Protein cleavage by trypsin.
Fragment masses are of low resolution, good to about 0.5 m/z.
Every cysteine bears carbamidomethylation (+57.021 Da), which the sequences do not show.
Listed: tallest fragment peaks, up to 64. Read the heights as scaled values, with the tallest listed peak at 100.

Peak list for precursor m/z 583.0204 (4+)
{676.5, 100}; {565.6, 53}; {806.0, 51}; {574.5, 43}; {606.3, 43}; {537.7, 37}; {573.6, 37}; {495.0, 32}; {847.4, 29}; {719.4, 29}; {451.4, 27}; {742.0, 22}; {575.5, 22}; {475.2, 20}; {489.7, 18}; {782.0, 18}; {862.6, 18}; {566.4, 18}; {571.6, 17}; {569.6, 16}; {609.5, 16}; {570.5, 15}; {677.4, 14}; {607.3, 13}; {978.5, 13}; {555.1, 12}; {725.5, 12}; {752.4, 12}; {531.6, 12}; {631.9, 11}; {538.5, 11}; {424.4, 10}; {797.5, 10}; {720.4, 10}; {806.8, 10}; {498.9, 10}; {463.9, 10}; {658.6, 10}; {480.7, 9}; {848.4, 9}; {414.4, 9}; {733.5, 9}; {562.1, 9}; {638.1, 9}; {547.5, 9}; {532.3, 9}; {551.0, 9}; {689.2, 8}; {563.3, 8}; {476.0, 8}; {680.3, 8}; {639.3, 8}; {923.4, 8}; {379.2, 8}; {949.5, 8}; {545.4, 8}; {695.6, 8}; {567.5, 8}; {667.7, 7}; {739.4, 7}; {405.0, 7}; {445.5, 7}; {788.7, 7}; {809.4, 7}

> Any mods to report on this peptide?
The answer is no.

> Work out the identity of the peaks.
mz,ion
475.2,y4
606.3,y5
719.4,y6
978.5,y8
676.5,b11 2+
742.0,b12 2+
495.0,b12 3+
806.0,b13 2+
537.7,b13 3+
862.6,b14 2+
476.0,y4 13C
607.3,y5 13C
720.4,y6 13C

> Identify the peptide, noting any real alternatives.
* RHEVDQVMNNQMQIMNDAR, very strong, 99%

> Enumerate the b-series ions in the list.
b11, b12, b13 and b14.

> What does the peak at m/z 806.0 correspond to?
Peak at m/z 806.0, assigned b13 2+: the first 13 residues (RHEVDQVMNNQMQ), charge 2+.

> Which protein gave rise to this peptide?
Protein ERGIC-53 (CGI_10020769, K1Q3U3), residues 380 to 398; number of other genes with the same peptide: 1.

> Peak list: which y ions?
y4, y5, y6 and y8.